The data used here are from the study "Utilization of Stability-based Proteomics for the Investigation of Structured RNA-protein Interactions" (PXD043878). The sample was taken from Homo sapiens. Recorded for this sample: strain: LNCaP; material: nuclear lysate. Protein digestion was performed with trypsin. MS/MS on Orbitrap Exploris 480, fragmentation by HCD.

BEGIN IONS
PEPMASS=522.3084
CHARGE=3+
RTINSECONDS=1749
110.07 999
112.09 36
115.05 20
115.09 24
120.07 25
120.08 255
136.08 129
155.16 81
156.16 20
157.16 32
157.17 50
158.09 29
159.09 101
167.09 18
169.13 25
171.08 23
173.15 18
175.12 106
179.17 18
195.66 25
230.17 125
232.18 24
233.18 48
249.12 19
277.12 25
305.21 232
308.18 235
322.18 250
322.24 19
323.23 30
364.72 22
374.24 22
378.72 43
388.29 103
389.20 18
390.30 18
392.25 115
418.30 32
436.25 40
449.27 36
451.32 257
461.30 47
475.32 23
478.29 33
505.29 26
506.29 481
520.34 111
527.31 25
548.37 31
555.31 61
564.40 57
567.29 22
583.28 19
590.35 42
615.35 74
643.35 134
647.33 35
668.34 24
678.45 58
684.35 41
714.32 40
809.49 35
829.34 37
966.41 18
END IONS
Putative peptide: [TMTpro]-SGGHLMNLK[TMTpro]
Conf.: 99%
Formula: C56[13C]14H119N15[15N]4O18S
Precursor mass error: -1.2 ppm
Share of listed intensity explained: 54%
Bond coverage: 8 of 8
Measured neutral mass: 1563.903 Da
Identified fragments: 451.32 [y(1)]; 564.40 [y(2)]; 678.45 [y(3)]; 809.49 [y(4)]; 392.25 [b(1)]; 449.27 [b(2)]; 506.29 [b(3)]; 643.35 [b(4)]; 322.18 [b(4)++]; 378.72 [b(5)++]; 478.29 [a(3)]; 615.35 [a(4)]; 110.07 [immonium H]; 305.21 [cleaved tag]